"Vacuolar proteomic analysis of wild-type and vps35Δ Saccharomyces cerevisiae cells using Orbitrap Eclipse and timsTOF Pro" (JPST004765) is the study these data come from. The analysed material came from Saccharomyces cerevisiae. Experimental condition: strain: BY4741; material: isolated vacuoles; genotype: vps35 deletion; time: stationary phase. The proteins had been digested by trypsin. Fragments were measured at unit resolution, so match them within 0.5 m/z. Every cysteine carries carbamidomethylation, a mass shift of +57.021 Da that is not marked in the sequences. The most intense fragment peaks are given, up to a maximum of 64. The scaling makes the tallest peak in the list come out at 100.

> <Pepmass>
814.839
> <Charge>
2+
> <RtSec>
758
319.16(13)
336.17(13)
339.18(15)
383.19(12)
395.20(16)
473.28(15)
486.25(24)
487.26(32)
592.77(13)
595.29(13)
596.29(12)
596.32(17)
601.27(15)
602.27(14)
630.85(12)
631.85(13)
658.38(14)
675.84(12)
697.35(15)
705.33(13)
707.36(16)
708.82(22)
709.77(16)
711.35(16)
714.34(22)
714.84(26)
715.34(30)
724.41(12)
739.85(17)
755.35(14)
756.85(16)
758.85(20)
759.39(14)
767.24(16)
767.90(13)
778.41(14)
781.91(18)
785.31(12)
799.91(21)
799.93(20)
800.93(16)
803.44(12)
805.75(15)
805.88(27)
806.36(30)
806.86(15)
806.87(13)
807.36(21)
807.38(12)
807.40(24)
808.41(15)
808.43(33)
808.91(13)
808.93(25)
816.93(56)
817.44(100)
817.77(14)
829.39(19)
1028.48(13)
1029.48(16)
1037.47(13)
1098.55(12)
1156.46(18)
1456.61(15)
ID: NSHFDAQSFSSMDR
Confidence in the match: fairly confident
Molecular formula: C67H97N21O25S
Matched intensity: 12%
Backbone bonds with an ion: 6 of 13
Protein match: Vacuolar morphogenesis protein 6 (VAM6, Q07468)
Position in protein: 228-241
Species: Saccharomyces cerevisiae
Observed mass: 1627.663 Da
Fragment matches: b3 at 339.18 | b4 at 486.25 | y5 at 595.29 | b5 at 601.27 | y12^2 at 714.34 | parent-18^2 at 805.88 | y7 at 829.39 | y9 at 1028.48